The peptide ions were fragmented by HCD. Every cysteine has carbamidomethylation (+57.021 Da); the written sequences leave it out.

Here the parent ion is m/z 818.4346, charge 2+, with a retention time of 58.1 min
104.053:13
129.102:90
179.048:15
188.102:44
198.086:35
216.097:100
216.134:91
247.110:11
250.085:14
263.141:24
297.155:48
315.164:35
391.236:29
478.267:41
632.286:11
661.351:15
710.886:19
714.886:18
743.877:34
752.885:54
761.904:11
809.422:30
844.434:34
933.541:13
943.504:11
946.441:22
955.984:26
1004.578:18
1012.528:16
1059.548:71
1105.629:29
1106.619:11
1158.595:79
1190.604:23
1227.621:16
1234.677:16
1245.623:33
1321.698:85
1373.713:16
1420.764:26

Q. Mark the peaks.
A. 104.053 -> imm(M); 188.102 -> a2; 198.086 -> b2-H2O; 216.097 -> b2; 216.134 -> int. SK; 263.141 -> y2; 297.155 -> b3-H2O; 315.164 -> b3; 391.236 -> y3; 478.267 -> y4; 632.286 -> b6; 661.351 -> y12^2; 710.886 -> y13^2; 743.877 -> b14-H2O^2; 752.885 -> b14^2; 809.422 -> parent-H2O^2; 933.541 -> y8; 946.441 -> b9; 1004.578 -> y9; 1105.629 -> y10; 1158.595 -> b11; 1227.621 -> b12-H2O; 1234.677 -> y11; 1245.623 -> b12; 1321.698 -> y12; 1373.713 -> b13; 1420.764 -> y13

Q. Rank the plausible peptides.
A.
1) NTVSETAKDLVSKML (firm, 99%)

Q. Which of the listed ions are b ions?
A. b2, b3, b6, b9, b11, b12, b13 and b14.